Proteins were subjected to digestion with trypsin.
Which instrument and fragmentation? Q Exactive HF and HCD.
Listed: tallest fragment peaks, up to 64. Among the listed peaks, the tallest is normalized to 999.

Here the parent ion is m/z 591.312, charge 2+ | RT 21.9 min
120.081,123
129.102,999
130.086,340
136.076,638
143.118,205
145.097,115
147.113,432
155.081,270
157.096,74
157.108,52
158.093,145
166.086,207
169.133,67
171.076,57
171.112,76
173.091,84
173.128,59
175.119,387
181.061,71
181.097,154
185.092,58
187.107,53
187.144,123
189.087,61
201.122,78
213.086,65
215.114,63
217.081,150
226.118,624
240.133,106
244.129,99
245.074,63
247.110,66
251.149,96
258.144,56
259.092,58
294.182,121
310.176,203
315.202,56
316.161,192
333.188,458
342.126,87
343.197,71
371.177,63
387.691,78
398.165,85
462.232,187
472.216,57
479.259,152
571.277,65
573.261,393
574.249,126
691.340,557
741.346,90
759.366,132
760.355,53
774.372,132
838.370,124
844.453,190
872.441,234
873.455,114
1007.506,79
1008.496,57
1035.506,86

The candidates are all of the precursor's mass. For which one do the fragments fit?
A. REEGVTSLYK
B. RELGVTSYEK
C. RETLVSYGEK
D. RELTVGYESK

The answer is REEGVTSLYK, option A. Matched b and y ion counts: 7 for A, 2 for B, 2 for C and 2 for D.

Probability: 0.99
Matched peaks: 129.102: y1-H2O, 130.086: y1-NH3, 136.076: Y immonium, 147.113: y1, 240.133: int(GVT-H2O), 258.144: int(GVT), 310.176: y2, 371.177: b7-H2O++, 398.165: b3-NH3, 472.216: b4, 571.277: b5, 741.346: b7-H2O, 759.366: b7, 844.453: a8, 872.441: b8, 1007.506: y9-H2O, 1008.496: y9-NH3, 1035.506: b9